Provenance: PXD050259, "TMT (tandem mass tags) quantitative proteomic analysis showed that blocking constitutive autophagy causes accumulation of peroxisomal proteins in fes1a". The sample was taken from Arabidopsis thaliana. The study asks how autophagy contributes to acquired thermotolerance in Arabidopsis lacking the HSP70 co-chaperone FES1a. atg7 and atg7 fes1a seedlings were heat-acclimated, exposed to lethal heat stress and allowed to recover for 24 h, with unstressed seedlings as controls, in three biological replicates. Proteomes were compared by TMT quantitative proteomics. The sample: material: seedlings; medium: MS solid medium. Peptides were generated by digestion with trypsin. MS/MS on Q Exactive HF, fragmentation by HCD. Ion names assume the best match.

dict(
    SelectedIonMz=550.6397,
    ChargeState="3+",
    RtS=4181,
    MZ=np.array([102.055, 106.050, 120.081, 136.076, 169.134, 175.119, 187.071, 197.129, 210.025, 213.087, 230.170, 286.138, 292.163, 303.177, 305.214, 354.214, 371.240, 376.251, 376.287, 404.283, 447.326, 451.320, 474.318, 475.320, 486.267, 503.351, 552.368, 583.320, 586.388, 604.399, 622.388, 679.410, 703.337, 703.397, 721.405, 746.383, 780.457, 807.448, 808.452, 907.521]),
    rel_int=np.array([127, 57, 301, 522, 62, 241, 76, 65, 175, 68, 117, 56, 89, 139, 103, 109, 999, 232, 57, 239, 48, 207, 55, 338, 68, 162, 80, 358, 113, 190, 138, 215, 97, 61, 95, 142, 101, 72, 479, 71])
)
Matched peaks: [(175.119, "y1"), (303.177, "y2"), (703.337, "y6"), (404.283, "b1"), (721.405, "b4"), (703.397, "b4-H2O"), (376.287, "a1"), (305.214, "intact tag")]
Leading candidate: (+304.21)-VDTTILGLDDQR - very likely
PTMs: a TMTpro tag on the N-terminus
Formula: C64[13C]7H121N17[15N]2O25
Theoretical neutral mass: 1648.8957 Da
Intensity explained: 15%
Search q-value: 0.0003